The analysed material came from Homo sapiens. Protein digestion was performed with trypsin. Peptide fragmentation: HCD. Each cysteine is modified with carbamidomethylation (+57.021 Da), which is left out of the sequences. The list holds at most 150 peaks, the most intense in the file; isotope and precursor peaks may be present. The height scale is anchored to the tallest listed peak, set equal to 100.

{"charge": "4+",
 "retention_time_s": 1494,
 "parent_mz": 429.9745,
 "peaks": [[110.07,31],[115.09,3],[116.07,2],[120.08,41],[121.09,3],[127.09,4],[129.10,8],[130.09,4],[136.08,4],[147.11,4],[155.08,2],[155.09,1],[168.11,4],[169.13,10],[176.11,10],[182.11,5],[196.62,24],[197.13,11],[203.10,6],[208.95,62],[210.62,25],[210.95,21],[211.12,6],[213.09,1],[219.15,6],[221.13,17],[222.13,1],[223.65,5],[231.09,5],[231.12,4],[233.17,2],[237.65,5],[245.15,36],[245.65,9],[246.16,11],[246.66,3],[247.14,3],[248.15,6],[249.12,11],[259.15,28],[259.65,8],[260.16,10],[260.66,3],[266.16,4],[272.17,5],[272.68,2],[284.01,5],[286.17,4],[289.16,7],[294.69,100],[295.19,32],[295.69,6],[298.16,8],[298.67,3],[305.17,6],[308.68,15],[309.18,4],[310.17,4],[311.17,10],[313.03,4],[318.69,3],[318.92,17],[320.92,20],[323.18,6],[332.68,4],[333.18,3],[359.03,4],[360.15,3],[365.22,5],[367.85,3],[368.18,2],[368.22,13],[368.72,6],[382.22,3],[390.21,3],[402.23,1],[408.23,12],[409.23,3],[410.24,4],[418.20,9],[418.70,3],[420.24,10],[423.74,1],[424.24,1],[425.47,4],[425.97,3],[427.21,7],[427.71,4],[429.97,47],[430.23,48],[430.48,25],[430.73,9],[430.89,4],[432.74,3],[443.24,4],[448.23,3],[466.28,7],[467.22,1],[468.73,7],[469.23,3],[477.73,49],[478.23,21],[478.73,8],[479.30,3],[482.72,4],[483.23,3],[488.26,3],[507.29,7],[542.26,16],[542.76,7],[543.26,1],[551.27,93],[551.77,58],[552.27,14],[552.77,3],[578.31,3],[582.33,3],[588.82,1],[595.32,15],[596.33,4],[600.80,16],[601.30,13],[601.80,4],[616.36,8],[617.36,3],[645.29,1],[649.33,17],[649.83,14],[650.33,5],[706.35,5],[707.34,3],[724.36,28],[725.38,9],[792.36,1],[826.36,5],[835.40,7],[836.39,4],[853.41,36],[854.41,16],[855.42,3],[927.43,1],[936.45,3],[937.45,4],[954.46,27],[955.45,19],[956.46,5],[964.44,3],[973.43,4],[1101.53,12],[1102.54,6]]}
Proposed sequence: HKGPPVFTQ(+0.98)EERYK
Assignment confidence: very high, 99%
Mods: deamidation on Q9
Precursor error: +3.4 ppm
Matched intensity: 64%
Bonds covered: 12 of 13
Species: Homo sapiens
Precursor neutral mass: 1715.869 Da
Residues whose order the peaks leave open: H1-K2
Marked peaks: imm(H) (110.07), imm(F) (120.08), imm(F) M+1 (121.09), internal GP-CO (127.09), y1-H2O (129.10), y1-NH3 (130.09), imm(Y) (136.08), y1 (147.11), internal GP (155.08), internal PV-CO (169.13), internal PV (197.13), b4++ (210.62), b4++ M+1 (211.12), internal VF-CO (219.15), internal FT-CO (221.13), internal FT-CO M+1 (222.13), internal FT-H2O (231.12), internal VF (247.14), b2-H2O (248.15), internal FT (249.12), b5++ (259.15), b5++ M+1 (259.65), b2 (266.16), y4-H2O++ (289.16), y4++ (298.16), y4++ M+1 (298.67), b3-H2O (305.17), b6++ (308.68), b6++ M+1 (309.18), y2 (310.17), b3 (323.18), y8+++ (367.85), y8+++ M+1 (368.18), b7++ (382.22), b4-H2O (402.23), y6-H2O++ (418.20), y6-H2O++ M+1 (418.70), b4 (420.24), b8-H2O++ (423.74), b8-H2O++ M+1 (424.24), p-H2O++++ (425.47), y6++ (427.21), y6++ M+1 (427.71), p++++ (429.97), p++++ M+1 (430.23), p++++ M+2 (430.48), p++++ M+3 (430.73), b8++ (432.74), y3 (466.28), y7-H2O++ (468.73), y7-H2O++ M+1 (469.23), y7++ (477.73), y7++ M+1 (478.23), y7++ M+2 (478.73), b9-H2O++ (488.26), y8-H2O++ (542.26), y8-H2O++ M+1 (542.76), y8-H2O++ M+2 (543.26), y8++ (551.27), y8++ M+1 (551.77), y8++ M+2 (552.27), y8++ M+3 (552.77), y4 (595.32), y4 M+1 (596.33), y9++ (600.80), y9++ M+1 (601.30), y9++ M+2 (601.80), b6 (616.36), b6 M+1 (617.36), y10++ (649.33), y10++ M+1 (649.83), y10++ M+2 (650.33), y5-H2O (706.35), y5-NH3 (707.34), y5 (724.36), y6-H2O (835.40), y6 (853.41), y6 M+1 (854.41), y6 M+2 (855.42), y7-H2O (936.45), y7 (954.46), y7 M+1 (955.45), y7 M+2 (956.46), y8 (1101.53)